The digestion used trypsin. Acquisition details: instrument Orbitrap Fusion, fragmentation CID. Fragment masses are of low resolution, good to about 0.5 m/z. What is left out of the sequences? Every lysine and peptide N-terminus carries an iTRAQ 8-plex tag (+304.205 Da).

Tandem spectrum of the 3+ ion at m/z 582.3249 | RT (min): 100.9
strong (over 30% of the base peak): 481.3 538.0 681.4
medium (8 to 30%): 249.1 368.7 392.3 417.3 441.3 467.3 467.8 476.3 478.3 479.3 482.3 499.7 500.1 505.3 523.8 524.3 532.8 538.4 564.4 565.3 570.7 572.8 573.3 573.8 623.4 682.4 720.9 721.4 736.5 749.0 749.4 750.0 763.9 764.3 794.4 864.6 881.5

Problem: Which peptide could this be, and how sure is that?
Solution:
1. NGFIQSLKDD [secure, 99%]

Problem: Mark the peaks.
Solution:
249.1 y2
681.4 y3
794.4 y4
881.5 y5
441.3 y5^2
505.3 y6^2
476.3 b2
623.4 b3
736.5 b4
864.6 b5
532.8 b7^2
749.0 b8^2
467.3 b6-H2O^2
523.8 b7-H2O^2
682.4 y3 M+1

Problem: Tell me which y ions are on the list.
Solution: y2, y3, y4, y5 and y6.

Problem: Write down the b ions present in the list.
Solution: b2, b3, b4, b5, b7 and b8.